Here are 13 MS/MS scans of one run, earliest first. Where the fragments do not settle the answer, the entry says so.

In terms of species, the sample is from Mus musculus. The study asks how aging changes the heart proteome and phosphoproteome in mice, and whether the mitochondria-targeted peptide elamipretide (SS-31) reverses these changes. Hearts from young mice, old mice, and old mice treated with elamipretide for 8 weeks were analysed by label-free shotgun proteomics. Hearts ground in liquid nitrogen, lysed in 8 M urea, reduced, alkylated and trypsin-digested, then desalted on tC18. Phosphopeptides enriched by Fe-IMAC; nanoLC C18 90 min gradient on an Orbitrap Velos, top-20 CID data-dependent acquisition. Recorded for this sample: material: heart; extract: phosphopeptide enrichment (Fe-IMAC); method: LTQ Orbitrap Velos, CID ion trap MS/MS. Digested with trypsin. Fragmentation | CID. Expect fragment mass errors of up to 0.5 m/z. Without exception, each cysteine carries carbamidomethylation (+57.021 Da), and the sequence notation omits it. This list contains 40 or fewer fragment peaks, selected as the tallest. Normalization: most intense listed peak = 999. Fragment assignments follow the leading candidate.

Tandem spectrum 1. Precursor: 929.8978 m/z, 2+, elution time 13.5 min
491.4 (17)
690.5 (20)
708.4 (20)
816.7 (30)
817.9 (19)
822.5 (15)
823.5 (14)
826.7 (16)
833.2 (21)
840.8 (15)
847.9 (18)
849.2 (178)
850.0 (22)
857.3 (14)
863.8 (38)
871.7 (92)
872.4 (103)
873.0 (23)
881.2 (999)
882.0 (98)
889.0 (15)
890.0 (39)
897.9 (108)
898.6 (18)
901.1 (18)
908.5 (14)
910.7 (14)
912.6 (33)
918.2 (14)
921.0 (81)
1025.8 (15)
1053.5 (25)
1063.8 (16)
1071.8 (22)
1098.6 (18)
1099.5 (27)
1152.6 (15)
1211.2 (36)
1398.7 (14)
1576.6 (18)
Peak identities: 491.4 [b4-H3PO4] | 816.7 [y16-H3PO4^2+] | 881.2 [parent-H3PO4^2+] | 921.0 [parent-H2O^2+] | 1053.5 [b10-H3PO4]
Rank 1: KRHS[+79.9663]GDFGADAQGAM[+15.9949]SK
Reliability: 0.85
Close rivals: none in contention
Precursor mass error: -1.0 ppm
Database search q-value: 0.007
Organism: Mus musculus
Residues whose order the peaks leave open: K1-K17

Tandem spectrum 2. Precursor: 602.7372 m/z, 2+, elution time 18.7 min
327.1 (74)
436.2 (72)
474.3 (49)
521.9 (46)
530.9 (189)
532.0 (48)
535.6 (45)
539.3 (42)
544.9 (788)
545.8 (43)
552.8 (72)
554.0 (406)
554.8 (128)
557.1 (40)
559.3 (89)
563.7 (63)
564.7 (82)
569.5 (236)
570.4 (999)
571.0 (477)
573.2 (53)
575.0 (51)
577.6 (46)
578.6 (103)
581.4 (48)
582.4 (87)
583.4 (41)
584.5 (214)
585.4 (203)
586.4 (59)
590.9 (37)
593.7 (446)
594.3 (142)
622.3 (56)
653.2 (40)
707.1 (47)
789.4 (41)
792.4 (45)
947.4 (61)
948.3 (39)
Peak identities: 436.2 [y3] | 474.3 [y8^2+] | 530.9 [y9^2+] | 554.0 [parent-H3PO4^2+] | 593.7 [parent-H2O^2+] | 789.4 [y6] | 792.4 [y7-H3PO4] | 947.4 [y8] | 948.3 [y8 13C]
Rank 1: GSLGTS[+79.9663]GETCR
Reliability: 0.80
Close rivals: GSLGT[+79.9663]SGETCR (confidence 0.20)
Organism: Mus musculus

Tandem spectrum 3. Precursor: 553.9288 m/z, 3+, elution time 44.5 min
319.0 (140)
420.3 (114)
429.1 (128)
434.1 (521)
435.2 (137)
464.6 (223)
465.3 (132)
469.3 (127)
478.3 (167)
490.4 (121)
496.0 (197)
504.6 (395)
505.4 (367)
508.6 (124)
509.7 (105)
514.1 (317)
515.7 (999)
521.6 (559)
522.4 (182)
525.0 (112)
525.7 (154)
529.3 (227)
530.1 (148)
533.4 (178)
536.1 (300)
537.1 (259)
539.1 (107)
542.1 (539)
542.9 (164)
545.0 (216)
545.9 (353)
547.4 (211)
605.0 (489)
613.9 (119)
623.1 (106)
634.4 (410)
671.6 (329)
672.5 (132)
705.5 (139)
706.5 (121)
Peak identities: 319.0 [y3] | 434.1 [y4] | 435.2 [y4 13C] | 478.3 [b9^2+] | 514.1 [b10^2+] | 521.6 [parent-H3PO4^3+] | 529.3 [y5-H2O] | 547.4 [y5] | 613.9 [b12^2+ or y12-H2O^2+] | 634.4 [y6] | 671.6 [b13^2+] | 705.5 [y7]
Rank 1: SRTAS[+79.9663]LTSAASIDGSR
Reliability: 0.30
Close rivals: S[+79.9663]RTASLTSAASIDGSR (confidence 0.25); SRTASLTS[+79.9663]AASIDGSR (confidence 0.15); SRTASLT[+79.9663]SAASIDGSR (confidence 0.10)

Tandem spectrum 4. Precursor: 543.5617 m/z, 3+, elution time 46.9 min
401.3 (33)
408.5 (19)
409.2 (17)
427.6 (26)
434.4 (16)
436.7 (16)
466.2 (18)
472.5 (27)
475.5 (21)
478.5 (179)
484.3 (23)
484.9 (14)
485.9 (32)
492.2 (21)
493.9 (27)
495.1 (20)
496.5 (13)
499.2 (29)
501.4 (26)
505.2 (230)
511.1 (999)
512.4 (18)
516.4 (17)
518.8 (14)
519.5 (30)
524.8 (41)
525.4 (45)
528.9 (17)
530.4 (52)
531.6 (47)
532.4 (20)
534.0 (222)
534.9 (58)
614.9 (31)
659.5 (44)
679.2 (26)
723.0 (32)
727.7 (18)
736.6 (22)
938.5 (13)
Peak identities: 401.3 [y3] | 485.9 [b8^2+] | 499.2 [b5-H3PO4] | 501.4 [b9-H3PO4^2+] | 511.1 [parent-H3PO4^3+] | 530.4 [y4] | 614.9 [b10^2+]
Rank 1: S[+79.9663]SGREEDEEELLR
Reliability: 0.65
Close rivals: SS[+79.9663]GREEDEEELLR (confidence 0.25)
Organism: Mus musculus

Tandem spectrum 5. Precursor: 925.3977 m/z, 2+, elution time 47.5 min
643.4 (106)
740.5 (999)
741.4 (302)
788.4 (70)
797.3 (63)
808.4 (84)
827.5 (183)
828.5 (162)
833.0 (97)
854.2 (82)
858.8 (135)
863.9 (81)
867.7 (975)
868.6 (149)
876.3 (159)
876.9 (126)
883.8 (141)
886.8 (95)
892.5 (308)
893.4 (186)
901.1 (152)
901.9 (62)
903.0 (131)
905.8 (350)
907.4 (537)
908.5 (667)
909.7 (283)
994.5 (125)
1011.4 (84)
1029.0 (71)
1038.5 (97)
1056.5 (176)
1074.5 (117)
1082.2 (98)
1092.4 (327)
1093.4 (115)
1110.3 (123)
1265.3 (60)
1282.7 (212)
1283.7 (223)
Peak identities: 643.4 [y6] | 740.5 [y7] | 741.4 [y7 13C] | 788.4 [y15-H2O^2+] | 797.3 [y15^2+] | 827.5 [y8] | 833.0 [y16^2+] | 1056.5 [y10] | 1092.4 [b12-H2O] | 1093.4 [b12-H2O 13C] | 1282.7 [y12]
Rank 1: GGAAGSS[+79.9663]PEQTSPPGGAWR
Reliability: 0.55
Close rivals: GGAAGS[+79.9663]SPEQTSPPGGAWR (confidence 0.35)
Organism: Mus musculus

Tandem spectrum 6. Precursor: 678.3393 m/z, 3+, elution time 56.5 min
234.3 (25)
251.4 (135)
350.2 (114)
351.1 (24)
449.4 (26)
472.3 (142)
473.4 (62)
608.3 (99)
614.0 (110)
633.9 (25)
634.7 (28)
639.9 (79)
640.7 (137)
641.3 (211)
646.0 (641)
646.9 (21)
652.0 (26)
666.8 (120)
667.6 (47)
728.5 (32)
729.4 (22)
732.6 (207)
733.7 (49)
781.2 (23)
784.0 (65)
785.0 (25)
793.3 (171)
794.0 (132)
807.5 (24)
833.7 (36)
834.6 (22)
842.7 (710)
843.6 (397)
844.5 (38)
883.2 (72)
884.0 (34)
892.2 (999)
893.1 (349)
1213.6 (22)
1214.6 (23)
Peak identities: 251.4 [b2] | 350.2 [b3] | 351.1 [b3 13C] | 449.4 [b4] | 472.3 [y4] | 473.4 [y4 13C] | 608.3 [y16-H3PO4^3+] | 614.0 [y10^2+] | 633.9 [b11^2+] | 640.7 [y16^3+] | 646.0 [parent-H3PO4^3+] | 728.5 [y12^2+] | 732.6 [b13-H3PO4^2+] | 784.0 [y13-H2O^2+] | 793.3 [y13^2+ or y14-H3PO4^2+] | 807.5 [b7] | 842.7 [y14^2+] | 892.2 [y15^2+]
Rank 1: LHVVENDFVGRQS[+79.9663]PVTR
Reliability: 0.90
Close rivals: none in contention
Precursor mass error: +3.4 ppm
Organism: Mus musculus
Residues whose order the peaks leave open: N6-D7, F8-R11, Q12-S13, P14-R17

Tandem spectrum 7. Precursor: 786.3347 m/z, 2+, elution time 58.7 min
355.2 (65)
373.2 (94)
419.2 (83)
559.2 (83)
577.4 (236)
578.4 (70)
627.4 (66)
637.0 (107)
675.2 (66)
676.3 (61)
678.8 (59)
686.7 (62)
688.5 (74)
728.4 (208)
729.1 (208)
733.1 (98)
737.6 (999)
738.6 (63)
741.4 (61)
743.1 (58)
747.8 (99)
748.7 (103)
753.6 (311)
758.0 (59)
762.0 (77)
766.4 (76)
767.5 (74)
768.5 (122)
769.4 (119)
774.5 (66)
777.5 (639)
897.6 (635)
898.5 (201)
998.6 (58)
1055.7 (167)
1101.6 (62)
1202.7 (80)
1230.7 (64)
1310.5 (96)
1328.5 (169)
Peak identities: 355.2 [y3-H2O] | 373.2 [y3] | 419.2 [b4-H3PO4] | 577.4 [b6-H3PO4] | 578.4 [b6-H3PO4 13C] | 675.2 [b6] | 737.6 [parent-H3PO4^2+] | 777.5 [parent-H2O^2+] | 897.6 [y8] | 898.5 [y8 13C] | 998.6 [y9] | 1055.7 [y10] | 1101.6 [b11-H3PO4] | 1202.7 [y11] | 1230.7 [b12-H3PO4] | 1310.5 [b12-H2O] | 1328.5 [b12]
Rank 1: S[+79.9663]DSFGTPNEAIEPK
Reliability: 0.55
Close rivals: SDS[+79.9663]FGTPNEAIEPK (confidence 0.45)

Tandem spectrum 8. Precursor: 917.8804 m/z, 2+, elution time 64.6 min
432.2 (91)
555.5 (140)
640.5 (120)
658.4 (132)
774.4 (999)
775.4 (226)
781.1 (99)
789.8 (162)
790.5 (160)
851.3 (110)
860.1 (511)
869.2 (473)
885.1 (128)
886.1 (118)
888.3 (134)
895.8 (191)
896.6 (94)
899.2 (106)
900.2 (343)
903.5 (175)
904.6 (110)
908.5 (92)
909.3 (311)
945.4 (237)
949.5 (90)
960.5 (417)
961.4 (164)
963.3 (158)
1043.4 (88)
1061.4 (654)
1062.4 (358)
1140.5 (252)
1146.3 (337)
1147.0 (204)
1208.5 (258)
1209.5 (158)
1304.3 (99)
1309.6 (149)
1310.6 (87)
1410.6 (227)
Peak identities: 432.2 [y3] | 774.4 [y6 or b7] | 789.8 [y14-H3PO4^2+] | 869.2 [parent-H3PO4^2+] | 903.5 [y7] | 904.6 [y7 13C] | 909.3 [parent-H2O^2+] | 960.5 [y8] | 961.4 [y8 13C] | 1043.4 [b10-H2O or y9-H2O] | 1061.4 [y9] | 1062.4 [y9 13C] | 1140.5 [b11-H2O] | 1208.5 [y10] | 1209.5 [y10 13C] | 1309.6 [y11] | 1310.6 [y11 13C] | 1410.6 [y12]
Rank 1: ASS[+79.9663]VTTFTGEPNMCPR
Reliability: 0.65
Close rivals: AS[+79.9663]SVTTFTGEPNMCPR (confidence 0.30)
Organism: Mus musculus

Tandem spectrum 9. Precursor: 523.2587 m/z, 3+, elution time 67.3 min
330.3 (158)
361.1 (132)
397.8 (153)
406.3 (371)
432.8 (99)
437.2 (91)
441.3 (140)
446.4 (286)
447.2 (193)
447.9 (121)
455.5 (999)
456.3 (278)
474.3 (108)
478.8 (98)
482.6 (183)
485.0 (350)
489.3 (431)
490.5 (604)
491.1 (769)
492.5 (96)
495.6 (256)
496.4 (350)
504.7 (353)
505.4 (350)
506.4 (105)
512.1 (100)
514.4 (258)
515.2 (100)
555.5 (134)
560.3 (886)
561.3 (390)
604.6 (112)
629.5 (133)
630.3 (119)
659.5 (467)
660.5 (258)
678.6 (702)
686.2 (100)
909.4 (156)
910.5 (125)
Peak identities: 330.3 [y5^2+] | 361.1 [y2] | 406.3 [b8-H3PO4^2+] | 446.4 [b8-H2O^2+] | 455.5 [b8^2+] | 489.3 [y3] | 504.7 [b9^2+] | 555.5 [b11-H3PO4^2+] | 560.3 [y4] | 561.3 [y4 13C] | 604.6 [b11^2+] | 629.5 [y11-H3PO4^2+] | 659.5 [y5] | 660.5 [y5 13C] | 678.6 [y11^2+] | 909.4 [b8]
Rank 1: VLS[+79.9663]KANSEVAQWR
Reliability: 0.85
Close rivals: VLSKANS[+79.9663]EVAQWR (confidence 0.15)
Precursor mass error: -0.8 ppm
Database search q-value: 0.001
Residues whose order the peaks leave open: V1-L2, S3-E8, W12-R13

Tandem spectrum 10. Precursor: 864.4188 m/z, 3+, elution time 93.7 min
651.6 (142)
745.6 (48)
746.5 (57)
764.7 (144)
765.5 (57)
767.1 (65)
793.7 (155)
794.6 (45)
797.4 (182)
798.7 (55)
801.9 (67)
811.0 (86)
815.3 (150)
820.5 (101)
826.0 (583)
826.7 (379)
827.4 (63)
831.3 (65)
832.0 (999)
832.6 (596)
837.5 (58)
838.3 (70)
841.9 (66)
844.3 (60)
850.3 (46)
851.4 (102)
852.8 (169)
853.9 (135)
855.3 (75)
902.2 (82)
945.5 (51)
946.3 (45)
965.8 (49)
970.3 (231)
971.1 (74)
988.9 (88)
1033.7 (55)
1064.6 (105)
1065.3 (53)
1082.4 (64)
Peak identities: 651.6 [y12^2+] | 797.4 [y22^3+] | 815.3 [y15^2+ or b15-H2O^2+] | 826.0 [y23^3+] | 832.0 [parent-H3PO4^3+] | 970.3 [y18^2+] | 1064.6 [b10]
Rank 1: DSGPES[+79.9663]PGRTPEPFLSLSLDKGPK
Reliability: 0.40
Close rivals: DS[+79.9663]GPESPGRTPEPFLSLSLDKGPK (confidence 0.15)

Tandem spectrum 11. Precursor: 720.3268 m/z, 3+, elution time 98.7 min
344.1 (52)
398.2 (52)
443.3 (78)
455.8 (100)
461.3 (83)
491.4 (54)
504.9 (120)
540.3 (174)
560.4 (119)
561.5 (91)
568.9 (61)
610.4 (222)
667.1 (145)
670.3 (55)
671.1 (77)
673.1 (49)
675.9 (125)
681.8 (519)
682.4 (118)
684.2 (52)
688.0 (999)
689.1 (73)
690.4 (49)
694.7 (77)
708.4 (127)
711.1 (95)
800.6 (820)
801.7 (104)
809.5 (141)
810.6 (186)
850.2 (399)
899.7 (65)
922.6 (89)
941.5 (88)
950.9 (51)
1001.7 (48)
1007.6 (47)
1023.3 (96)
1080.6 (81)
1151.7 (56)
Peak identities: 398.2 [b7-H3PO4^2+] | 443.3 [y4-NH3] | 455.8 [b8-H3PO4^2+] | 491.4 [b9-H3PO4^2+] | 504.9 [b8^2+] | 540.3 [b4 or b9^2+] | 568.9 [b10^2+] | 610.4 [b11-H2O^2+ or b5-NH3] | 667.1 [b12-H2O^2+] | 675.9 [b12^2+] | 684.2 [b13-H3PO4^2+] | 688.0 [parent-H3PO4^3+] | 694.7 [y6] | 809.5 [y7] | 810.6 [y15^2+] | 850.2 [b15^2+] | 922.6 [y8] | 941.5 [b17-H2O^2+] | 1080.6 [y10] | 1151.7 [y11]
Rank 1: RTS[+79.9663]DSHEDAGTLDFSSLLK
Reliability: 0.50
Close rivals: RT[+79.9663]SDSHEDAGTLDFSSLLK (confidence 0.35); RTSDS[+79.9663]HEDAGTLDFSSLLK (confidence 0.10)
Organism: Mus musculus

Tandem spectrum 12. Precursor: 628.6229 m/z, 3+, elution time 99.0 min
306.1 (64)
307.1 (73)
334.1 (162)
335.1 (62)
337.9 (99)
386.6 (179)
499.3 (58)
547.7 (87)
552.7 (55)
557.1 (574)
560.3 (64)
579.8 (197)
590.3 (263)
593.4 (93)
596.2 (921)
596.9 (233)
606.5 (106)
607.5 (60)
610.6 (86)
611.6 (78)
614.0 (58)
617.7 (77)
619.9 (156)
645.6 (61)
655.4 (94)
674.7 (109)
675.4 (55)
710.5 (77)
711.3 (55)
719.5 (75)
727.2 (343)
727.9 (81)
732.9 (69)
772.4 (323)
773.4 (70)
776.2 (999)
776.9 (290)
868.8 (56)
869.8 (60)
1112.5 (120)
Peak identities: 306.1 [a2] | 334.1 [b2] | 386.6 [y6^2+] | 557.1 [b9^2+] | 560.3 [y4] | 579.8 [y14^3+] | 596.2 [parent-H3PO4^3+] | 606.5 [y11-H3PO4^2+] | 619.9 [y10^2+] | 655.4 [y11^2+] | 710.5 [y12-H2O^2+] | 719.5 [y12^2+] | 727.2 [y13-H3PO4^2+] | 732.9 [b13-H3PO4^2+] | 772.4 [y6] | 773.4 [y6 13C] | 776.2 [y13^2+] | 868.8 [y14^2+] | 1112.5 [b9]
Rank 1: FWLQAEHLSPDAS[+79.9663]FR
Reliability: 0.99
Close rivals: none in contention
Precursor mass error: +3.5 ppm
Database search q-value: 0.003
Organism: Mus musculus
Residues whose order the peaks leave open: E6-S9, P10-D11, A12-R15

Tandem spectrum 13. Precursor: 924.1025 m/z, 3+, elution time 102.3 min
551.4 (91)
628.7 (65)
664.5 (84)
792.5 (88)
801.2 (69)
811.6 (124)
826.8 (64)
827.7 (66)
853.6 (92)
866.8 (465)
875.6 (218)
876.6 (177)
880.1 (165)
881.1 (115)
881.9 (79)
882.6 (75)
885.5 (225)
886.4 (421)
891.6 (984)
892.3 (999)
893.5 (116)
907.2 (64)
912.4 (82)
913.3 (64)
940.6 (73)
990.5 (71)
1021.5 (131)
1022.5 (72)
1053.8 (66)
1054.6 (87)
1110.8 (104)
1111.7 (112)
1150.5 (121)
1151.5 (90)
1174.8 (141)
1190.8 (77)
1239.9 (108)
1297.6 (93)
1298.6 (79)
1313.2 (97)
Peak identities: 551.4 [y4] | 664.5 [y5] | 792.5 [y6] | 866.8 [b15-H2O^2+ or b15-NH3^2+] | 891.6 [parent-H3PO4^3+] | 912.4 [b9-NH3 or y14-H2O^2+] | 1021.5 [y8] | 1022.5 [y8 13C] | 1110.8 [b19^2+] | 1150.5 [y9] | 1151.5 [y9 13C] | 1174.8 [b20^2+] | 1297.6 [y10] | 1298.6 [y10 13C]
Rank 1: KRIEGGSSNVFS[+79.9663]MFEQTQIQEFK
Reliability: 0.45
Close rivals: KRIEGGS[+79.9663]SNVFSMFEQTQIQEFK (confidence 0.20); KRIEGGSS[+79.9663]NVFSMFEQTQIQEFK (confidence 0.20)